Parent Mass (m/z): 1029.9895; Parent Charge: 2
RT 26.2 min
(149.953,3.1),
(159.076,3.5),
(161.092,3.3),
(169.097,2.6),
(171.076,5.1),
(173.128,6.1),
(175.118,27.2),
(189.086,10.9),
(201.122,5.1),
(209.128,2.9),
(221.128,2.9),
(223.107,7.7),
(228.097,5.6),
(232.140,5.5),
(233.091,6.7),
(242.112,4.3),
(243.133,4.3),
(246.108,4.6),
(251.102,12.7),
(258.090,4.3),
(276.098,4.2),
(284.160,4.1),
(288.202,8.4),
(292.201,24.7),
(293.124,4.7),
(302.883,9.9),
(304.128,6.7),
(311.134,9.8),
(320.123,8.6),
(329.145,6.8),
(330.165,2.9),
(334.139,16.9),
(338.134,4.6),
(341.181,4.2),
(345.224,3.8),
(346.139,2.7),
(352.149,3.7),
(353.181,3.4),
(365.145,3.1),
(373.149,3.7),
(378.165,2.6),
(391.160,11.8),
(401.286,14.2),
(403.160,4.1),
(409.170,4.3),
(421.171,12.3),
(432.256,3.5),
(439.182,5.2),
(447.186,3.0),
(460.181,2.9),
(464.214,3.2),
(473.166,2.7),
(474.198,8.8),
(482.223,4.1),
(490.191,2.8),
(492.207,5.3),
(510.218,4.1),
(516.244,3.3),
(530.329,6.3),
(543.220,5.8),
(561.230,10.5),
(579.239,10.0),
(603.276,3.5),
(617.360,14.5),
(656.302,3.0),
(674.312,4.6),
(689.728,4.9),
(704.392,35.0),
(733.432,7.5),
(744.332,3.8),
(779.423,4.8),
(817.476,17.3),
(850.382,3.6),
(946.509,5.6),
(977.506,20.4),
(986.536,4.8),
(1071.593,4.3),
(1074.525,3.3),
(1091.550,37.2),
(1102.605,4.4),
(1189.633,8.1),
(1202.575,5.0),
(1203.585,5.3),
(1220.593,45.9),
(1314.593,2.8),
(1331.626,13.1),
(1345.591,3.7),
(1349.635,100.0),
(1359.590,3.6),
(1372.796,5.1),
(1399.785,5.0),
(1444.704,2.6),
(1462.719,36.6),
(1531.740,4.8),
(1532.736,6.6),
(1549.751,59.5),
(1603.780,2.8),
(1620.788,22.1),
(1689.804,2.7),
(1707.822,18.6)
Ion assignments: {"1349.64": "y11", "1549.75": "y13", "1220.59": "y10", "1091.55": "y9", "1462.72": "y12", "704.39": "y6", "175.12": "y1", "1620.79": "y14", "977.51": "y8", "1707.82": "y15", "817.48": "y7", "334.14": "b3-H2O", "617.36": "y5", "401.29": "y3", "1331.63": "y11-H2O", "251.10": "internal-SY", "421.17": "b4-H2O", "189.09": "b2", "579.24": "b6-H2O", "320.12": "internal-SYS-H2O", "288.20": "y2", "223.11": "internal-SY-CO", "233.09": "internal-SY-H2O", "1532.74": "y13-NH3", "530.33": "y4", "173.13": "internal-SI-CO", "228.10": "internal-SAS-H2O", "1203.59": "y10-H2O 13C", "492.21": "b5-H2O", "439.18": "b4", "201.12": "internal-SI", "171.08": "b2-H2O", "1202.58": "y10-H2O", "1531.74": "y13-H2O", "338.13": "internal-SYS", "246.11": "internal-SAS", "409.17": "internal-SYSA", "243.13": "internal-IE", "482.22": "a5", "510.22": "b5", "352.15": "b3", "159.08": "internal-SA", "161.09": "a2", "1074.53": "y9-NH3", "330.17": "internal-SIE", "1689.80": "y15-H2O", "1444.70": "y12-H2O"}
Leading candidate: TSYSASIEENC(cam)LSSELIR
Match confidence: 99%
Mods: carbamidomethylation on C11
Elemental formula: C85H139N23O34S
Error: +3.3 ppm
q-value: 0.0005
Protein match: Desmoglein-4 (Dsg4, Q7TMD7)
Residues: 272-289
Organism: Mus musculus
Precursor neutral mass: 2057.964 Da

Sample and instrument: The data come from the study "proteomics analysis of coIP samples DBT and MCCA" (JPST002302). The specimen is from Mus musculus. The digest was prepared with trypsin. Mass spectrometer: Q Exactive. Fragmentation method: HCD.